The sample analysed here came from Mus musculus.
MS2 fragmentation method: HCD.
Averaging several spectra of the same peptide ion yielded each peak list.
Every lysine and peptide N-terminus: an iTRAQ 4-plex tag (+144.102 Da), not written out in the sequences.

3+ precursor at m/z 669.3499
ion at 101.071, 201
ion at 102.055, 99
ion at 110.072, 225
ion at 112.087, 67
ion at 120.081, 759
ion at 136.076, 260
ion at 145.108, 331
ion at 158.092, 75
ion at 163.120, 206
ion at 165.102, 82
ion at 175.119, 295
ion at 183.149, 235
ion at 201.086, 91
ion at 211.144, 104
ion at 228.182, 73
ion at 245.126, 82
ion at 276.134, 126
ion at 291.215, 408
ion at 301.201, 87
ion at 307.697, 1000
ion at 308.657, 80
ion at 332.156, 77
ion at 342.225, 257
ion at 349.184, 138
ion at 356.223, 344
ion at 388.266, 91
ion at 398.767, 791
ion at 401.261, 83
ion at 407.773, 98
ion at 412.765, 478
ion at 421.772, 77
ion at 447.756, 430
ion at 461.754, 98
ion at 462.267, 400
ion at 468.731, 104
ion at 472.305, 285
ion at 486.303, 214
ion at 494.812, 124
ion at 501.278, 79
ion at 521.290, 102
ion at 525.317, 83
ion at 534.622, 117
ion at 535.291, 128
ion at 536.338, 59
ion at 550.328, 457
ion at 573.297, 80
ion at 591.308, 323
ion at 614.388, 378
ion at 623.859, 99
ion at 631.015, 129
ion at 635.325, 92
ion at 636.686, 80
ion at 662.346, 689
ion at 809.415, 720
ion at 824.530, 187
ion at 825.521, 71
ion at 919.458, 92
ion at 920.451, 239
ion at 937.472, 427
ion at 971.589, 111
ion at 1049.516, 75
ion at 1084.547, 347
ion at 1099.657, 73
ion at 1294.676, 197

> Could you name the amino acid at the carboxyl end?
That is arginine (R).

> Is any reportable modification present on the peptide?
Affirmative: phosphorylation on S3.

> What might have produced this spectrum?
QKS(+79.97)PLFQFAEISSR - very high

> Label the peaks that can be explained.
y1: 175.119
y3: 349.184
y4: 462.267
y5: 591.308
y6: 662.346
y8: 937.472
y9: 1084.547
y11: 1294.676
b4: 809.415
b5(2+): 461.754
b6(2+): 535.291
y1-17: 158.092
y2-17: 245.126
y3-17: 332.156
y5-18: 573.297
y8-18: 919.458
y8-17: 920.451
b3-98: 614.388
b3-98(2+): 307.697
b4-98(2+): 356.223
b5-98: 824.530
b5-98(2+): 412.765
b6-98: 971.589
b6-98(2+): 486.303
b7-98: 1099.657
b7-98(2+): 550.328
b8-98(2+): 623.859
p-98(3+): 636.686
internal-PL-28: 183.149
internal-AE: 201.086
internal-PL: 211.144
internal-FQ: 276.134
Q immonium: 101.071
E immonium: 102.055
R-17 immonium: 112.087
F immonium: 120.081
whole tag: 145.108
b5-98 M+1: 825.521

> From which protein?
HMG box transcription factor BBX (Bbx, Q8VBW5), residues 240 to 253.

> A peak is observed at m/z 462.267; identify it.
mz=462.267; ion=y4; description=the last 4 residues (ISSR), charge 1+